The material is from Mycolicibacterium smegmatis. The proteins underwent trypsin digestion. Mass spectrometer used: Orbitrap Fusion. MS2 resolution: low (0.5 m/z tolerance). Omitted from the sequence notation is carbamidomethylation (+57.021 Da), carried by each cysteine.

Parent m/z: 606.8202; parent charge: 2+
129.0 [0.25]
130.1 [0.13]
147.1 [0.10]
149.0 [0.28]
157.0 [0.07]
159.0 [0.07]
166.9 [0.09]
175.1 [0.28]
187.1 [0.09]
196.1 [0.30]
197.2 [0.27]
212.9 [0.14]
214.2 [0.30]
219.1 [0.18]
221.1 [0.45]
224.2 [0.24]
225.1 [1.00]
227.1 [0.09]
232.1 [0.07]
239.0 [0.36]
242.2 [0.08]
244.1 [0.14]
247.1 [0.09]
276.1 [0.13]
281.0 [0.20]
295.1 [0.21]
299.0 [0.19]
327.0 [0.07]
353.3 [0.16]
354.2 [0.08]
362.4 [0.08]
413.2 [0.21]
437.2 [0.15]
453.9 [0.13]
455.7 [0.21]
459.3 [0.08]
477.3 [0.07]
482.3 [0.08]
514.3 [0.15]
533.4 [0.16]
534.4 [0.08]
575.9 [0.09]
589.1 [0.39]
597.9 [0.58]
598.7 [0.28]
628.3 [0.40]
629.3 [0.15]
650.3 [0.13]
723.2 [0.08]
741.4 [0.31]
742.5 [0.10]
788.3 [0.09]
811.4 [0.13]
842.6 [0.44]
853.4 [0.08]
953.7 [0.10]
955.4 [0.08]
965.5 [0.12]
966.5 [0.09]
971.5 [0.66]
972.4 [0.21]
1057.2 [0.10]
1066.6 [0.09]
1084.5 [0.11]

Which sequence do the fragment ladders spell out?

With a charge of 2+, the precursor at m/z 606.8202 amounts to 1211.626 Da as a neutral molecule.

y-ion ladder, read starting at the C-terminus, from H2O plus a proton (19.018):
y1 175.1: +156.1 = R
y2 276.1: +101.0 = T
y3 413.2: +137.1 = H
y4 514.3: +101.1 = T
y5 628.3: +114.0 = N
y6 741.4: +113.1 = L/I
y7 842.6: +101.2 = T
y8 971.5: +128.9 = E
y9 1084.5: +113.0 = L/I
Last y ion to whole peptide (MH+): 128.1 = K/Q

The assignment is QLETLNTHTR, and calculation gives its mass as 1211.626 Da. Caveat: nothing in these steps tells L from I or K from Q.

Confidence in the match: confident
Fragment ions: 157.0 (y1-H2O); 175.1 (y1); 214.2 (a2); 224.2 (b2-H2O); 225.1 (b2-NH3); 242.2 (b2); 276.1 (y2); 353.3 (b3-H2O); 362.4 (y6-H2O^2+); 413.2 (y3); 477.3 (y8-H2O^2+); 514.3 (y4); 597.9 (precursor-H2O^2+); 628.3 (y5); 629.3 (y5 isotope); 741.4 (y6); 742.5 (y6 isotope); 842.6 (y7); 971.5 (y8); 972.4 (y8 isotope); 1066.6 (y9-H2O); 1084.5 (y9)